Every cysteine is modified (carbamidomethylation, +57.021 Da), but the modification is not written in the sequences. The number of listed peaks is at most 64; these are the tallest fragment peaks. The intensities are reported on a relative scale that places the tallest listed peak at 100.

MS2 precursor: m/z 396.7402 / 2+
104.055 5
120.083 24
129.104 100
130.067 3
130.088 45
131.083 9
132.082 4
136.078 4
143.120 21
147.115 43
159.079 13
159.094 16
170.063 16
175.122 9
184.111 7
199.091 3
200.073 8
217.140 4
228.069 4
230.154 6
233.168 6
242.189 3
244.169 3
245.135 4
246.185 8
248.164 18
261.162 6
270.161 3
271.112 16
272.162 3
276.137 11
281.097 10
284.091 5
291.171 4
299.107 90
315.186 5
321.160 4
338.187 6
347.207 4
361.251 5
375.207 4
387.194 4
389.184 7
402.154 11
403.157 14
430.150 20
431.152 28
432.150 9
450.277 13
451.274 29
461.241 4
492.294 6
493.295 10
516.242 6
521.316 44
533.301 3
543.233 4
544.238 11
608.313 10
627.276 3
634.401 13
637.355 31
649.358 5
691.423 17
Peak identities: 147.115 [y1] | 246.185 [y2] | 450.277 [y4] | 521.316 [y5] | 261.162 [y5^2+] | 634.401 [y6] | 691.423 [y7] | 159.079 [b2] | 272.162 [b3] | 129.104 [y1-H2O] | 130.088 [y1-NH3] | 131.083 [a2] | 244.169 [a3] | 276.137 [int AGF] | 375.207 [int AGFV] | 120.083 [imm(F)]
Possible identities:
#1 TGIAGFVK - 0.99
Theoretical neutral mass: 791.4541 Da; Source protein: Acetolactate synthase small subunit (ilvN, A0A1D2L387); Organism: Brochothrix thermosphacta; Neutral mass: 791.466 Da; Residues whose order the peaks leave open: G5-F6

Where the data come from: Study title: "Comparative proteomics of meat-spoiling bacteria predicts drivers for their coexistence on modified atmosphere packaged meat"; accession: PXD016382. Recorded for this sample: material: bacterial cells; medium: meat simulation medium; time: exponential growth phase. The digestion used trypsin. MS instrument: Q Exactive HF-X | fragmentation: HCD.